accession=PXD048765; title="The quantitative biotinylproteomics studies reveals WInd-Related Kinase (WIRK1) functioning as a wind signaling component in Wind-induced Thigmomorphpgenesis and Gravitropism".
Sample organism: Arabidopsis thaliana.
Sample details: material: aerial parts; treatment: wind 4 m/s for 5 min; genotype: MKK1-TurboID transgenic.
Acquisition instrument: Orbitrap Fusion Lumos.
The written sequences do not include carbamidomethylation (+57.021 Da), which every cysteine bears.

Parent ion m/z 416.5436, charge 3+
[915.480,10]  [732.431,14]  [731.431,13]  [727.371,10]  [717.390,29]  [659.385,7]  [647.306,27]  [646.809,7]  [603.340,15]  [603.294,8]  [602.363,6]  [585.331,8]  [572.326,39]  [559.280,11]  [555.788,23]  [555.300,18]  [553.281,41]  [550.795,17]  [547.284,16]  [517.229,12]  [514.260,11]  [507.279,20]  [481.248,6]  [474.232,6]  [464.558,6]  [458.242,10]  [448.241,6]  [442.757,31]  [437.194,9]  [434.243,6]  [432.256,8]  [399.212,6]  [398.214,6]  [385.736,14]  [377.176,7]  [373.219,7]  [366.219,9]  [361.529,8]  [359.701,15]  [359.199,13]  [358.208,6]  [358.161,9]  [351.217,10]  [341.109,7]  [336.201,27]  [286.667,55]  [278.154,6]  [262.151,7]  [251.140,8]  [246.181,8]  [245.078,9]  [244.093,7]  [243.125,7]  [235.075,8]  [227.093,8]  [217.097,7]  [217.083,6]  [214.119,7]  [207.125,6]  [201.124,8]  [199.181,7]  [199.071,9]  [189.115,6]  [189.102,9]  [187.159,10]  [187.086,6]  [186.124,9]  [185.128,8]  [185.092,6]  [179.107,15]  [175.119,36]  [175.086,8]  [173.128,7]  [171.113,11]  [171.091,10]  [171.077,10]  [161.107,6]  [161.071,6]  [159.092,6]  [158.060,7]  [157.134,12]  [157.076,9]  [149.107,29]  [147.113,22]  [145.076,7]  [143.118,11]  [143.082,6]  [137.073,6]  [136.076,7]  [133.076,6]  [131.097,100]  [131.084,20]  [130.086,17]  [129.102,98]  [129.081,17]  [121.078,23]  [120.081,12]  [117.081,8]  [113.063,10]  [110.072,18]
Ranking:
1. M(+15.99)SENVVPSGRR (confidence 99%)
Mods: oxidation on M1; Chemical formula: C49H86N18O18S; Theoretical neutral mass: 1246.6088 Da; Mass error: +0.1 ppm; Matched intensity: 22%; Backbone bonds with an ion: 7 of 10; Source protein: Phototropin-1 (PHOT1, O48963); Location: 375-385; Organism: Arabidopsis thaliana; Neutral mass: 1246.609 Da; Residues whose order the peaks leave open: P7-R10
Assignments: 171.077 = b_2-CH4SO, 175.119 = y_1, 235.075 = b_2, 278.154 = y_5-NH3^2+, 286.667 = y_5^2+, 336.201 = y_6^2+, 385.736 = y_7^2+, 398.214 = internal PSGR, 434.243 = y_8-NH3^2+, 442.757 = y_8^2+, 458.242 = y_4-NH3, 507.279 = y_9^2+, 550.795 = y_10^2+, 555.300 = y_5-NH3, 572.326 = y_5